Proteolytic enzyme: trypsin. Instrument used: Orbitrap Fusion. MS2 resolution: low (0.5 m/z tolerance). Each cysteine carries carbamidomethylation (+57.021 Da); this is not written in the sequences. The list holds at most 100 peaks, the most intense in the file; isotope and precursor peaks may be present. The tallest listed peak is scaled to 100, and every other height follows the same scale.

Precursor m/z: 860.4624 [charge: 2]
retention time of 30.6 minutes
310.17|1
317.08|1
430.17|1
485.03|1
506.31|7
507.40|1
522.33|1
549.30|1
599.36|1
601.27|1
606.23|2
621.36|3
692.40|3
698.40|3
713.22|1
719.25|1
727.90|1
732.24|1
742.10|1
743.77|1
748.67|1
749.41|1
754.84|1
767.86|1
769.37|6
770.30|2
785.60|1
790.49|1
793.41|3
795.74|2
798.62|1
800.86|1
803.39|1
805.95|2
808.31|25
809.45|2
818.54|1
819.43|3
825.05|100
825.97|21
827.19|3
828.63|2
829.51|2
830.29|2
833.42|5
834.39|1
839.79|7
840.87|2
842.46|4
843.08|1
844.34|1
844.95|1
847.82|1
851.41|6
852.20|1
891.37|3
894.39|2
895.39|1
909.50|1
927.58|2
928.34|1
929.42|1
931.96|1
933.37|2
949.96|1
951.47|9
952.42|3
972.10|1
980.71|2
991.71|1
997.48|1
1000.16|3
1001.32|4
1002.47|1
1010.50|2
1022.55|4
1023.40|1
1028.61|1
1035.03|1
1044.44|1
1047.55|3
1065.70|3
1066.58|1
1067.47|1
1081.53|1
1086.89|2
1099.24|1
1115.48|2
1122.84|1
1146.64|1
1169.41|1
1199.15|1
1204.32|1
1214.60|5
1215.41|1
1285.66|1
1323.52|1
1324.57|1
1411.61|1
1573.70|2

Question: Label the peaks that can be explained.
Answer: 506.31 = y4+, 621.36 = y5+, 692.40 = y6+, 793.41 = y7+, 951.47 = y9+, 1022.55 = y10+, 698.40 = b7+, 769.37 = b8+, 1214.60 = b13+, 808.31 = b9-H2O+, 1010.50 = b11-H2O+, 851.41 = precursor-H2O++, 507.40 = y4+ isotope, 770.30 = b8+ isotope, 809.45 = b9-H2O+ isotope, 952.42 = y9+ isotope, 1023.40 = y10+ isotope, 1215.41 = b13+ isotope

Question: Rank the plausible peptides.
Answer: IALVSDVAGTTADPVYK
Estimated confidence: 0.99

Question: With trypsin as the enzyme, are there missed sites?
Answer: No site was missed.